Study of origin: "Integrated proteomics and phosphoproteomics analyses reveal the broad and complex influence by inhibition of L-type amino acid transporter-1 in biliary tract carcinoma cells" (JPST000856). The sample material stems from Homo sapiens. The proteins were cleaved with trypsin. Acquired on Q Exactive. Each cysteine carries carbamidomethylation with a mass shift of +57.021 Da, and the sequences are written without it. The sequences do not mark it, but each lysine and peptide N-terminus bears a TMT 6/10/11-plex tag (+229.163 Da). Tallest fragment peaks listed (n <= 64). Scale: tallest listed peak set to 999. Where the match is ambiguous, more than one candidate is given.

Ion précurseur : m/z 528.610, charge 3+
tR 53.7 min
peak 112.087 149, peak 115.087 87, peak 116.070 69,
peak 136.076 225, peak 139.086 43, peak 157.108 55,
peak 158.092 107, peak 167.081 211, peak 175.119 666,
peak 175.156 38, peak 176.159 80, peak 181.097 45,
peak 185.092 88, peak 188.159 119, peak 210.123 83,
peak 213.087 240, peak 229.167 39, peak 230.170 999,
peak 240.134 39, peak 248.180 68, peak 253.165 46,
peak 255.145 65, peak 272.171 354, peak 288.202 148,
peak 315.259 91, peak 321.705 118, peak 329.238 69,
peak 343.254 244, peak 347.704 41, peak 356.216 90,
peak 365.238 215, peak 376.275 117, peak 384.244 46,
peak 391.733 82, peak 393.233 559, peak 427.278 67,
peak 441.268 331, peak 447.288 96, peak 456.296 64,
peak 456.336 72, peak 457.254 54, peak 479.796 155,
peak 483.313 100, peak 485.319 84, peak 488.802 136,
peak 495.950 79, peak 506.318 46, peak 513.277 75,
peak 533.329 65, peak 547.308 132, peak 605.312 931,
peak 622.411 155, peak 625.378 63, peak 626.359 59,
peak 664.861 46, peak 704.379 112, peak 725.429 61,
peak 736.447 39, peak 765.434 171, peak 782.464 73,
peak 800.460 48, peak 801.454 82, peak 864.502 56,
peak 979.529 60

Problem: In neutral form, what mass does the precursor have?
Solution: Take the m/z, subtract 1.00728, multiply what remains by 3, and you get 1582.808 Da.

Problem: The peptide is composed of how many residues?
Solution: Peptide length = 11 residues.

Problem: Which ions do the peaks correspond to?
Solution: 175.12 = y1 +R | 321.71 = y5(2+) | 393.23 = b1 +Y | 605.31 = b3 +PD | 704.38 = b4 +V | 157.11 = y1-H2O | 158.09 = y1-NH3 | 427.28 = y3-NH3 | 625.38 = y5-NH3 | 356.22 = y6-H3PO4(2+) | 782.46 = y7-H3PO4 | 391.73 = y7-H3PO4(2+) | 441.27 = y8-H3PO4(2+) | 547.31 = y10-H3PO4(2+) | 365.24 = a1 | 495.95 = prec-H3PO4(3+) | 185.09 = int(PD-CO) | 213.09 = int(PD) | 112.09 = imm(R-NH3) | 136.08 = imm(Y) | 230.17 = intact tag

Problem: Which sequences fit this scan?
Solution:
- YPDVAS[Phospho]PTLRR (99%)

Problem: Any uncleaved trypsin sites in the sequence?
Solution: 1, on the C-terminal side of R10.

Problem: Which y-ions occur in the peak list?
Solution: y1 and y5.